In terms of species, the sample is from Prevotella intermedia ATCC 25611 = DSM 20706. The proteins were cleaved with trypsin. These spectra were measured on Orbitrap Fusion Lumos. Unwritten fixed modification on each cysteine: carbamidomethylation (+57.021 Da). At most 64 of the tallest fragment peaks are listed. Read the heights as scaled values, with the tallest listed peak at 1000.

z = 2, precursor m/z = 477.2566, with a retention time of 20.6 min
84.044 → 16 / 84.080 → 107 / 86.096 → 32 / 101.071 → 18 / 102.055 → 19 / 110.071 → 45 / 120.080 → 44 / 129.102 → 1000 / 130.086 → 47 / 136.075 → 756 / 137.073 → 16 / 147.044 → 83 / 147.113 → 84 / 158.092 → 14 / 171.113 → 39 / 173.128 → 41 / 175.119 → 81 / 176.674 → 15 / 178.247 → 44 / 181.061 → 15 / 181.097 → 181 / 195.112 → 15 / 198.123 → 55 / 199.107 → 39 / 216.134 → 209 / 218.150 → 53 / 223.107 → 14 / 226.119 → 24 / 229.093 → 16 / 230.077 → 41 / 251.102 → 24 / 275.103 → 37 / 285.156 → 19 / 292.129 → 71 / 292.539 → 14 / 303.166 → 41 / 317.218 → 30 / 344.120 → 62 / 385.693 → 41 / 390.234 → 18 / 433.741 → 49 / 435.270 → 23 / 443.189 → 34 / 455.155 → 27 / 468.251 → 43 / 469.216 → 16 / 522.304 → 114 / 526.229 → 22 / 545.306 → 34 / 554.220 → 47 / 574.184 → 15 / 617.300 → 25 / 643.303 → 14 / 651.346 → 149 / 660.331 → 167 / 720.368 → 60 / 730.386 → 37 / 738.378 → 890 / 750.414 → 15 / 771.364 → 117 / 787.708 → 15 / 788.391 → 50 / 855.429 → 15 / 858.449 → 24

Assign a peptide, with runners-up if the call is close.
SKSESFIR
Conf.: almost certain, 99%
Not ruled out: none in contention

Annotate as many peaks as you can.
mz,ion
84.04,imm E-H2O
84.08,imm K-NH3
86.10,imm L/I
102.06,imm E
120.08,imm F
158.09,y1-NH3
175.12,y1
198.12,b2-H2O
199.11,b2-NH3
216.13,b2
285.16,b3-H2O
303.17,b3
433.74,y7++
435.27,y3
468.25,p-H2O++
522.30,y4
651.35,y5
720.37,y6-H2O
738.38,y6

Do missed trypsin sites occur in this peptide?
Number missed: 1, directly after K2.

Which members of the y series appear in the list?
y1, y3, y4, y5, y6 and y7.

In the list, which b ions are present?
b2 and b3.

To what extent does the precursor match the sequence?
The m/z calculates to 477.2562, so the error is +0.9 ppm.